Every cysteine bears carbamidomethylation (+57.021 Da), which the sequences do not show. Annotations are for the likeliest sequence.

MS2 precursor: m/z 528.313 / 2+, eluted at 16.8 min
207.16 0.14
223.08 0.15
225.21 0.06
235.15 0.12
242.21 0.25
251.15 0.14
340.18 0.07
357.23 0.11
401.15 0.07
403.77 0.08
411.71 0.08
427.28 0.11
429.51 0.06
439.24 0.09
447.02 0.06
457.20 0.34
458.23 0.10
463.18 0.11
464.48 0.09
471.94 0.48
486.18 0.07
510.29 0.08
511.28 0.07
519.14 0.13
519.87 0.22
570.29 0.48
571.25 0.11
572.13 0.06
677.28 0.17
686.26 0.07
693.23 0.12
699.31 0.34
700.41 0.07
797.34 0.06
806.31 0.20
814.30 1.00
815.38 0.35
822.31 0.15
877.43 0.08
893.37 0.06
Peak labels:
570.29  y(5)
699.31  y(6)
814.30  y(7)
471.94  y(8) 2+
242.21  b(2)
357.23  b(3)
486.18  b(4)
797.34  y(7)-NH3
225.21  b(2)-NH3
340.18  b(3)-NH3
519.14  precursor-H2O 2+
571.25  y(5) 13C
700.41  y(6) 13C
815.38  y(7) 13C
Sequence: LKDEPLRGK [98%]
PTMs: none
Molecular formula: C46H82N14O14
Calculated mass: 1054.6135 Da
Share of listed intensity explained: 54%
Cleavages seen: 4 of 8
Observed mass: 1054.611 Da
Order not fixed by the main ion series: P5-K9

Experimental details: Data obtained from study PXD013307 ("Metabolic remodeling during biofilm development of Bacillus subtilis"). Sample organism: Bacillus subtilis subsp. subtilis NCIB 3610 = ATCC 6051 = DSM 10. Sample details: strain: NCIB 3610; material: pellicle biofilm cells; time: 32 h. Enzymatic digestion was performed using trypsin. Fragmentation: HCD. Fragment masses are of low resolution, good to about 0.5 m/z.